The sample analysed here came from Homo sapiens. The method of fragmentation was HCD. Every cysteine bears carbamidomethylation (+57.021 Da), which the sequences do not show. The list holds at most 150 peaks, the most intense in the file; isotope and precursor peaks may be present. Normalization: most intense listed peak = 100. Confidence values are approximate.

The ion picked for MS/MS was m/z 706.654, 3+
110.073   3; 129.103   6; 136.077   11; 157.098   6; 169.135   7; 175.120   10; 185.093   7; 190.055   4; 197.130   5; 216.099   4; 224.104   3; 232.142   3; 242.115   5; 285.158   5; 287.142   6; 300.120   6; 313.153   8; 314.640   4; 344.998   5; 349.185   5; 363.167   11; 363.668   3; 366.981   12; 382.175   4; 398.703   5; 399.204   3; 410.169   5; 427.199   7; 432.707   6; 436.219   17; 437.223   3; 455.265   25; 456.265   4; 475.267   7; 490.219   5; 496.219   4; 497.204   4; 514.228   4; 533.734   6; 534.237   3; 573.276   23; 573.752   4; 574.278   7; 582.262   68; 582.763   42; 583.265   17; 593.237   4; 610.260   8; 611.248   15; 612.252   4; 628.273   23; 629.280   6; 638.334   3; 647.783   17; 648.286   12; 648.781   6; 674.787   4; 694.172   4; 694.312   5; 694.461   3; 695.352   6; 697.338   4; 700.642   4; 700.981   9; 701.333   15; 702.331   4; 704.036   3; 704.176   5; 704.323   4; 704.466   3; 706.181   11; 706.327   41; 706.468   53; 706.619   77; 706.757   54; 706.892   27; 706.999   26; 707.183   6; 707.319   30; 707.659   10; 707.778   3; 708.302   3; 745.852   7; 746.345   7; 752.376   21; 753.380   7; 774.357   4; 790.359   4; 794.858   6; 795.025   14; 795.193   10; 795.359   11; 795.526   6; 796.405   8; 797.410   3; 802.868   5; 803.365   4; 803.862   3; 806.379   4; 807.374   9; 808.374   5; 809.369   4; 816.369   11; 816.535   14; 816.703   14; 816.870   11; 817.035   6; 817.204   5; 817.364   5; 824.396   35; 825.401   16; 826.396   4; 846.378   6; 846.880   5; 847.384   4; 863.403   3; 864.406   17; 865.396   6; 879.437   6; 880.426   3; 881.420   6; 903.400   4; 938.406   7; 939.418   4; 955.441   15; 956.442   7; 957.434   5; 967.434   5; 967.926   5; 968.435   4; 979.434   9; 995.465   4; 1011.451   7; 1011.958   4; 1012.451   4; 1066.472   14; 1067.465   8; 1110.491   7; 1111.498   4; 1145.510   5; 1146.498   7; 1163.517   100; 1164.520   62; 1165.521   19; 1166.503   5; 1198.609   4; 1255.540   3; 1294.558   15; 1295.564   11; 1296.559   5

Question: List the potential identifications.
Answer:
  PSGANSGGPVMPSDYQHSSSR (99%)

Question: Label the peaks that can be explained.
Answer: 175.120 is y1, 349.185 is y3, 436.219 is y4, 573.276 is y5, 287.142 is y5(2+), 701.333 is y6, 864.406 is y7, 432.707 is y7(2+), 979.434 is y8, 490.219 is y8(2+), 1066.472 is y9, 533.734 is y9(2+), 1163.517 is y10, 582.262 is y10(2+), 1294.558 is y11, 647.783 is y11(2+), 745.852 is y13(2+), 774.357 is y14(2+), 802.868 is y15(2+), 846.378 is y16(2+), 903.400 is y17(2+), 967.434 is y19(2+), 185.093 is b2, 242.115 is b3, 313.153 is b4, 427.199 is b5, 514.228 is b6, 628.273 is b8, 824.396 is b10, 955.441 is b11, 1145.510 is y10-H2O, 1146.498 is y10-NH3, 573.752 is y10-NH3(2+), 224.104 is b3-H2O, 410.169 is b5-NH3, 496.219 is b6-H2O, 497.204 is b6-NH3, 610.260 is b8-H2O, 611.248 is b8-NH3, 708.302 is b9-NH3, 806.379 is b10-H2O, 807.374 is b10-NH3, 938.406 is b11-NH3, 157.098 is a2, 285.158 is a4, 399.204 is a5, 796.405 is a10, 700.642 is p-H2O(3+), 700.981 is p-NH3(3+), 169.135 is int PV-CO, 197.130 is int PV, 216.099 is int SGA, 300.120 is int PSD, 110.073 is imm H, 136.077 is imm Y, 437.223 is y4+i, 534.237 is y9(2+)+i, 574.278 is y5+i, 582.763 is y10(2+)+i, 583.265 is y10(2+)+2i, 612.252 is b8-NH3+i, 629.280 is b8+i, 648.286 is y11(2+)+i, 648.781 is y11(2+)+2i, 702.331 is y6+i, 797.410 is a10+i, 803.365 is y15(2+)+i, 803.862 is y15(2+)+2i, 808.374 is b10-NH3+i, 825.401 is b10+i, 846.880 is y16(2+)+i, 847.384 is y16(2+)+2i, 956.442 is b11+i, 1164.520 is y10+i, 1165.521 is y10+2i, 1295.564 is y11+i, 1296.559 is y11+2i

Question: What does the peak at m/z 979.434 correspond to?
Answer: That peak, m/z 979.434, is y8: the last 8 residues (DYQHSSSR), charge 1+.

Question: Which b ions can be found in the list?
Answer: b2, b3, b4, b5, b6, b8, b10 and b11.

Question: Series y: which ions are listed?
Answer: y1, y3, y4, y5, y6, y7, y8, y9, y10, y11, y13, y14, y15, y16, y17 and y19.

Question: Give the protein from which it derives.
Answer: Cyclin-dependent kinase 19 (CDK19, Q9BWU1), residues 444 to 464.